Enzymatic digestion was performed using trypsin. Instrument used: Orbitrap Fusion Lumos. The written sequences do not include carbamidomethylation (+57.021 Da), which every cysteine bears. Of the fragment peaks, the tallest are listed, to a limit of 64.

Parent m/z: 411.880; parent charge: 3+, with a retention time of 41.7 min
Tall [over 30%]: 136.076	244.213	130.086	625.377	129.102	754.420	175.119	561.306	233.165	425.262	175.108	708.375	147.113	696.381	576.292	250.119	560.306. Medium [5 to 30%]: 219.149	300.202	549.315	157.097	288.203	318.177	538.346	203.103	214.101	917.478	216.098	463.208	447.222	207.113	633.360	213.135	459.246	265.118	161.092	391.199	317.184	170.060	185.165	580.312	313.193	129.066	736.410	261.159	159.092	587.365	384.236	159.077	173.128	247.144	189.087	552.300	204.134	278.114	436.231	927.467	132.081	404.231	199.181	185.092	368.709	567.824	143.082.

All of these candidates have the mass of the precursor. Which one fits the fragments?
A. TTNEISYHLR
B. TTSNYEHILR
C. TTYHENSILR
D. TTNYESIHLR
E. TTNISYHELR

D
In terms of matched b and y ions, the counts are 7 for A, 4 for B, 3 for C, 11 for D and 5 for E.

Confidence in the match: confident
Peak identities: 136.076 Imm-Y, 625.377 y5+, 754.420 y6+, 175.119 y1+, 425.262 y3+, 175.108 a2+, 288.203 y2+, 538.346 y4+, 203.103 b2+, 917.478 y7+, 213.135 y3++, 459.246 y7++, 313.193 y5++, 736.410 y6-H2O+, 185.092 b2-H2O+, 368.709 y6-H2O++